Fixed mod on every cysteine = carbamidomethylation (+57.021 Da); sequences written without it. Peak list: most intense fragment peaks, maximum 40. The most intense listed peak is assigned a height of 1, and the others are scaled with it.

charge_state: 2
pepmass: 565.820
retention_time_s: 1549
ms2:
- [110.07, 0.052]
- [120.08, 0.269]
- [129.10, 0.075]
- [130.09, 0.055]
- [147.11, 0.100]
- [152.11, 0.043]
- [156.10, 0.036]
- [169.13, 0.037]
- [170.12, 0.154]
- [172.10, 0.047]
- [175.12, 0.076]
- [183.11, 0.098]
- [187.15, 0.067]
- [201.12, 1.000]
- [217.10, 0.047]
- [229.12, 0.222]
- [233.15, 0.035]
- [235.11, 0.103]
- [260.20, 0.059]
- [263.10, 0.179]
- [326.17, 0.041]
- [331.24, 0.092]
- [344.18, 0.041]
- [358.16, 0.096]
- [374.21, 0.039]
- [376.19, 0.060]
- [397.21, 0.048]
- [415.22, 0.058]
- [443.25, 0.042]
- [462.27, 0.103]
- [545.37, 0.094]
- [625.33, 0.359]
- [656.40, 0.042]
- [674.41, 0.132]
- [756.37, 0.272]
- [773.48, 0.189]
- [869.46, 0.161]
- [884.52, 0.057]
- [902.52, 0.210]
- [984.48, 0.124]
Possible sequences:
  DLEVEK[+86.0368]ALK (fairly confident, 90%)
PTMs: hydroxyisobutyrylation on K6
Molecular formula: C50H87N11O18
Monoisotopic mass: 1129.6231 Da
Bond coverage: 7 of 8
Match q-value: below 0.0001
Protein match: Adenylate cyclase type 9 (Adcy9, P51830)
Location: 322-330
Explained peaks: 147.11 = y1, 260.20 = y2, 331.24 = y3, 545.37 = y4, 674.41 = y5, 773.48 = y6, 902.52 = y7, 229.12 = b2, 358.16 = b3, 129.10 = y1-H2O, 130.09 = y1-NH3, 656.40 = y5-H2O, 884.52 = y7-H2O, 443.25 = y7-NH3²⁺, 201.12 = a2, 326.17 = int. EK[+86.0368]-H2O, 344.18 = int. EK[+86.0368], 397.21 = int. EK[+86.0368]A-H2O, 415.22 = int. EK[+86.0368]A

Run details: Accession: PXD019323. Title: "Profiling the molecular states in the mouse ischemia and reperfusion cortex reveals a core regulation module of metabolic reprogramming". The sample analysed here came from Mus musculus. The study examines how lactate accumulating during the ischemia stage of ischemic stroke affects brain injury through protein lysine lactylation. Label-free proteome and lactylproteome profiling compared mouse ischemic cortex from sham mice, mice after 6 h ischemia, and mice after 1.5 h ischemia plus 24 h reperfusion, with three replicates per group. Proteolysis: trypsin. MS2 spectra: HCD, acquired on Q Exactive Plus.